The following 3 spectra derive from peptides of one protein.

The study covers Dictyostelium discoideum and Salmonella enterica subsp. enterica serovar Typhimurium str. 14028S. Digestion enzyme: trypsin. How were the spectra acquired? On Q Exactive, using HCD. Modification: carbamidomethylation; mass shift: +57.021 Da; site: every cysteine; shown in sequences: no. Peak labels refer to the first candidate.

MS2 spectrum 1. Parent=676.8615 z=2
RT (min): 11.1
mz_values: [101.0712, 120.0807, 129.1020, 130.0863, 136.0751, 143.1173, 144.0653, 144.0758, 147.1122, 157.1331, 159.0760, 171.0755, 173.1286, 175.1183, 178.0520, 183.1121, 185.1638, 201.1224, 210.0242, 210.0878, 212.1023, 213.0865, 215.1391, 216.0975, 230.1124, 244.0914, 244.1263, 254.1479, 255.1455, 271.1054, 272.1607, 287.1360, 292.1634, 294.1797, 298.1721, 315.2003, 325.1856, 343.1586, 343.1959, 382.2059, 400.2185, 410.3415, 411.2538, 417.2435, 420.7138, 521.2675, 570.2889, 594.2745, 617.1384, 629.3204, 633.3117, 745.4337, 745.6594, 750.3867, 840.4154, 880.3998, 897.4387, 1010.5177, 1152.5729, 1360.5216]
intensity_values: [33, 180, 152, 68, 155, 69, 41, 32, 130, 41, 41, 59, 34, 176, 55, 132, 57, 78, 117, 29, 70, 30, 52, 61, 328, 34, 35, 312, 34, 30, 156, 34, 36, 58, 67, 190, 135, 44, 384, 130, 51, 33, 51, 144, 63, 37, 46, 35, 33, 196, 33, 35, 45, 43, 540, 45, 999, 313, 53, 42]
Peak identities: y1+ +R = 175.12, y3+ +IE = 417.24, y5+ +PD = 629.32, y7+ +PN = 840.42, y7++ = 420.71, y8+ +G = 897.44, y9+ +L = 1010.52, b2+ +IS = 201.12, b3+ +A = 272.16, b4+ +A = 343.20, y2-NH3+ = 287.14, y3-NH3+ = 400.22, b2-H2O+ = 183.11, b3-H2O+ = 254.15, b4-H2O+ = 325.19, a2+ = 173.13, a4+ = 315.20, internal SA = 159.08, internal PN = 212.10, internal PD = 213.09, internal SAA = 230.11, internal LGPN = 382.21
Candidates:
1. ISAALGPNPDIER	very strong, 99%

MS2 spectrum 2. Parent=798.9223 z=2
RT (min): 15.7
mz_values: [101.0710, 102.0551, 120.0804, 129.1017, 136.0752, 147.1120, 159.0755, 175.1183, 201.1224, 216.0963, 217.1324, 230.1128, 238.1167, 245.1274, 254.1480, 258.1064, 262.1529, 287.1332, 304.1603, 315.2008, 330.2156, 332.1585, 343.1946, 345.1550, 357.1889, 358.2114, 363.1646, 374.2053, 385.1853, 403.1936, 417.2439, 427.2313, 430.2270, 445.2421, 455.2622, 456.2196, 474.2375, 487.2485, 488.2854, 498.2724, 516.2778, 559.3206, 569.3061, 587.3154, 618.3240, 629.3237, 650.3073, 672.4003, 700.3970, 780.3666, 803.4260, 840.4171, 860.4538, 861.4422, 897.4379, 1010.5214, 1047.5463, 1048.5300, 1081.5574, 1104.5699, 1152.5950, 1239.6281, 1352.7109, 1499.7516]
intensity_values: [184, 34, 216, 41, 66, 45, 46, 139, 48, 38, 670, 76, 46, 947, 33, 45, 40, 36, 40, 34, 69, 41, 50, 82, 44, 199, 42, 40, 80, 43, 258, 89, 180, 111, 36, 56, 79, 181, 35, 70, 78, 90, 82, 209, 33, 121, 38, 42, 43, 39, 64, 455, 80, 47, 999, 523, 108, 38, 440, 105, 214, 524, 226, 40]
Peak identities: y1+ +R = 175.12, y2+ +E = 304.16, y3+ +I = 417.24, y5+ +PD = 629.32, y7+ +PN = 840.42, y8+ +G = 897.44, y9+ +L = 1010.52, y10+ +A = 1081.56, y11+ +A = 1152.60, y12+ +S = 1239.63, y13+ +I = 1352.71, b2+ +PF = 245.13, b3+ +I = 358.21, b4+ +S = 445.24, b5+ +A = 516.28, b6+ +A = 587.32, b7+ +L = 700.40, y2-NH3+ = 287.13, b4-H2O+ = 427.23, b5-H2O+ = 498.27, b6-H2O+ = 569.31, a2+ = 217.13, a3+ = 330.22, a5+ = 488.29, a6+ = 559.32, a7+ = 672.40, internal SA = 159.08, internal IS = 201.12, internal SAA = 230.11, internal ISAA = 343.19, E immonium = 102.06, F immonium = 120.08
Candidates:
1. PFISAALGPNPDIER	very strong, 99%

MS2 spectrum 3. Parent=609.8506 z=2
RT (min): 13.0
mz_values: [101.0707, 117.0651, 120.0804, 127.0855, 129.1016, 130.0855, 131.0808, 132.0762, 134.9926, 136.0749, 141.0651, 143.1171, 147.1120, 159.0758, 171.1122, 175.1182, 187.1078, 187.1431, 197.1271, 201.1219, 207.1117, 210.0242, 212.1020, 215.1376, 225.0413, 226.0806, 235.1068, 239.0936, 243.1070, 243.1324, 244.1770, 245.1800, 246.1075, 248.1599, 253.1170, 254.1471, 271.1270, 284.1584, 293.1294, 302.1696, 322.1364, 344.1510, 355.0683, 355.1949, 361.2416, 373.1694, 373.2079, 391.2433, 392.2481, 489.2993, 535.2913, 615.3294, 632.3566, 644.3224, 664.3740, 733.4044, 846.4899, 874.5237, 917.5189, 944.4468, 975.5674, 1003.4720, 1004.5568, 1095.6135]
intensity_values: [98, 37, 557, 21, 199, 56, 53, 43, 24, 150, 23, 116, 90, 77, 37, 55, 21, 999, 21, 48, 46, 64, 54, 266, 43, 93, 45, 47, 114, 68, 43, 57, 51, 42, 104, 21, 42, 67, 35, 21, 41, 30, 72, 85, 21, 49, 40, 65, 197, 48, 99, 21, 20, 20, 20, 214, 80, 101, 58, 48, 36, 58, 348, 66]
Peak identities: y1+ +K = 147.11, y2+ +T = 248.16, y3+ +I = 361.24, y4+ +Q = 489.30, y5+ +E(me) = 632.36, y6+ +T = 733.40, y7+ +I = 846.49, y8+ +A = 917.52, y9+ +S = 1004.56, b2+ +TL = 215.14, b3+ +S = 302.17, b4+ +A = 373.21, y1-H2O+ = 129.10, y1-NH3+ = 130.09, y5-NH3+ = 615.33, b2-H2O+ = 197.13, b3-H2O+ = 284.16, b4-H2O+ = 355.19, a2+ = 187.14, internal SA-CO = 131.08, internal SA-H2O = 141.07, internal SA = 159.08, internal LS = 201.12, internal TE(me)Q = 373.17, Q immonium = 101.07
Candidates:
1. TLSAITE(me)QITK	strong, 90%

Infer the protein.
Conditioned medium factor receptor 1 (cmfB, Q9U641, Dictyostelium discoideum).

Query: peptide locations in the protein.
TLSAITEQITK (9-19), PFISAALGPNPDIER (336-350), ISAALGPNPDIER (338-350).

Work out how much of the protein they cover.
5% coverage, from 26 of 510 residues.